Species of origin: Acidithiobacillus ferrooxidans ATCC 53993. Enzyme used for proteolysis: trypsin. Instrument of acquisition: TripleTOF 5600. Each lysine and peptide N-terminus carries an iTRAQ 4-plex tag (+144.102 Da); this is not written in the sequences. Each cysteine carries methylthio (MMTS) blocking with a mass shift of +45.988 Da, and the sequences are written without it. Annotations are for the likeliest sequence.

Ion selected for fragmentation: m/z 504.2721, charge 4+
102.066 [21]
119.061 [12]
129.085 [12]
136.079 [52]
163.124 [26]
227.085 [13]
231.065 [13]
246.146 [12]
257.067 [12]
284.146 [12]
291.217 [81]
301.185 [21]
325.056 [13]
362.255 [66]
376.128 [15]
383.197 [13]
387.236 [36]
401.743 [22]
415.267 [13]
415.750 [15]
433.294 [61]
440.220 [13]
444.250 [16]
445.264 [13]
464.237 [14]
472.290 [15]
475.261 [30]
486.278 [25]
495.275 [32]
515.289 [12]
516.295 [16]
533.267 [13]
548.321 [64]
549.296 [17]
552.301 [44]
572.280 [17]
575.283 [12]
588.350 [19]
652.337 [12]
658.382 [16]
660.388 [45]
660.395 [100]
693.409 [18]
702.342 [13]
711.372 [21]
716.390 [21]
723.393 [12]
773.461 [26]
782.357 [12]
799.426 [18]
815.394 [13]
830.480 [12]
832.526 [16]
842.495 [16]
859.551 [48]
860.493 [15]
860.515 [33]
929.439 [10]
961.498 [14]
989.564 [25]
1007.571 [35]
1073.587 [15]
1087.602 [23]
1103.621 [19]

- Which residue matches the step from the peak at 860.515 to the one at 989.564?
  The difference is 129.049, which corresponds to glutamate (E), residue mass 129.043.

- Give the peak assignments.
  291.217 → y1+
362.255 → y2+
433.294 → y3+
548.321 → y4+
711.372 → y5+
660.395 → b4+
773.461 → b5+
387.236 → b5++
860.515 → b6+
989.564 → b7+
495.275 → b7++
552.301 → b8++
652.337 → b10++
842.495 → b6-H2O+
486.278 → b7-H2O++
136.079 → immonium Y

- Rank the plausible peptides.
  AKGDLSENAEYDAAK
Confidence in the match: 90%

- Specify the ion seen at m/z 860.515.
  mz=860.515; ion=b6+; description=the first 6 residues (AKGDLS), charge 1+

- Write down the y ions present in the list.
  y1, y2, y3, y4 and y5.

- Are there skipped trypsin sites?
  After K2; 1 in total.